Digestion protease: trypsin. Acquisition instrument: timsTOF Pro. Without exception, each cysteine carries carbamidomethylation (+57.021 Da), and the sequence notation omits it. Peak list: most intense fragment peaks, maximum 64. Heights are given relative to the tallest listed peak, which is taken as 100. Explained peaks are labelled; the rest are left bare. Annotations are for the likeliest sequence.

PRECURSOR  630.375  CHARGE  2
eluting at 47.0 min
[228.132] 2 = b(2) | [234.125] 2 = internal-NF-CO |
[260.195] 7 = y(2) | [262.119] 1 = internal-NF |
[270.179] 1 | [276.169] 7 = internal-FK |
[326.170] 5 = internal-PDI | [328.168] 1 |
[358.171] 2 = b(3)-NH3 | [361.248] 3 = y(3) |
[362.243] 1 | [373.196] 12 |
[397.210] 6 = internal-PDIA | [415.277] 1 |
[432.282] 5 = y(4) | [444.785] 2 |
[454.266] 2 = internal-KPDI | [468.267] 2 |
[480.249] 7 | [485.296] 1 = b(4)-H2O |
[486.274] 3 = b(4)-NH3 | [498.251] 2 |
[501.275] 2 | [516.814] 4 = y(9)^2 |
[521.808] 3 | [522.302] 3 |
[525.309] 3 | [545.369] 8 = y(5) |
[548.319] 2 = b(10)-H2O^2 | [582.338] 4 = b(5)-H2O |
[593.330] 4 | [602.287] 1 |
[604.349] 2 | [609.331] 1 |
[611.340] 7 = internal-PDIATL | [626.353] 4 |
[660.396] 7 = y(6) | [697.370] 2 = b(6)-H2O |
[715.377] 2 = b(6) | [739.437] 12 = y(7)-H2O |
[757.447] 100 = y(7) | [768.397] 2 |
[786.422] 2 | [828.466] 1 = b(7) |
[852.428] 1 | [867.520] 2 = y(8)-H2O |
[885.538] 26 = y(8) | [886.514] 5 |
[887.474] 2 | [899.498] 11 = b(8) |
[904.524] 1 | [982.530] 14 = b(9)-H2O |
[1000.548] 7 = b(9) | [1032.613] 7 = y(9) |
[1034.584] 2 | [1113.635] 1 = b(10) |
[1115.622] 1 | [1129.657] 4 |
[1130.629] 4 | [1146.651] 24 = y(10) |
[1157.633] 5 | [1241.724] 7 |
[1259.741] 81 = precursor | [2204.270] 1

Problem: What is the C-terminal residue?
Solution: Lysine, symbol K.

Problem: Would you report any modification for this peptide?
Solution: None.

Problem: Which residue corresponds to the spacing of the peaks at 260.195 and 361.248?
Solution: With a residue mass of 101.048, threonine (T) matches the gap of 101.053.

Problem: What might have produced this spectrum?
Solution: INFKPDIATLK 0.99

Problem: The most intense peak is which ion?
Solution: m/z 757.447 is due to y(7), that is, the last 7 residues (PDIATLK), charge 1+.

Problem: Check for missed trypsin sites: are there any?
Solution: Missed cleavages: none.

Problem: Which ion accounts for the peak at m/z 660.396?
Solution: The signal at m/z 660.396 corresponds to y(6), namely the last 6 residues (DIATLK), charge 1+.

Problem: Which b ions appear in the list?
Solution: b2, b6, b7, b8, b9 and b10.